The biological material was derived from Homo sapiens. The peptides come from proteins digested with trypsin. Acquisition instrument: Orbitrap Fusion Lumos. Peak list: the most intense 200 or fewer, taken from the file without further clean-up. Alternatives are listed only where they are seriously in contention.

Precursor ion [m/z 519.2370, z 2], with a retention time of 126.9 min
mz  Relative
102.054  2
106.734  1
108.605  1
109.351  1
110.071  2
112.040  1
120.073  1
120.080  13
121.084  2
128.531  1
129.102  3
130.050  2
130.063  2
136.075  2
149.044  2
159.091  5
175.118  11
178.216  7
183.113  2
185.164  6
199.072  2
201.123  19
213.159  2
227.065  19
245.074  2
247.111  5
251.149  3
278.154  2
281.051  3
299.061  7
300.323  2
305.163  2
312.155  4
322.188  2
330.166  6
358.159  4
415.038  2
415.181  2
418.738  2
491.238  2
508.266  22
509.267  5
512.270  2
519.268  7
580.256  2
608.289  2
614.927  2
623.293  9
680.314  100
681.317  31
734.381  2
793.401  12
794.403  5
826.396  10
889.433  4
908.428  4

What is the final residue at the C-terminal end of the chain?
R, that is, arginine.

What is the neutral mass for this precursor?
First m/z − 1.00728, then × 2: 1036.459 Da.

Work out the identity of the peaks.
y1: 175.12
y2: 322.19
y3: 508.27
y4: 623.29
y4²⁺: 312.16
y5: 680.31
y6: 793.40
y7: 908.43
b1: 130.05
b2: 245.07
b3: 358.16
b4: 415.18
y2-NH3: 305.16
y3-NH3: 491.24
b2-H2O: 227.07
a1: 102.05
a3: 330.17
F immonium: 120.08
W immonium: 159.09
F immonium M+1: 121.08
y3 M+1: 509.27
y5 M+1: 681.32
y6 M+1: 794.40

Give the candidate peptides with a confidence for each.
[Acetyl]-SDIGDWFR (0.99)

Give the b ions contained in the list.
b1, b2, b3 and b4.

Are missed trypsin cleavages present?
None were missed.

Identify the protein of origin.
Derlin-1 (DERL1, Q9BUN8), residues 2 to 9.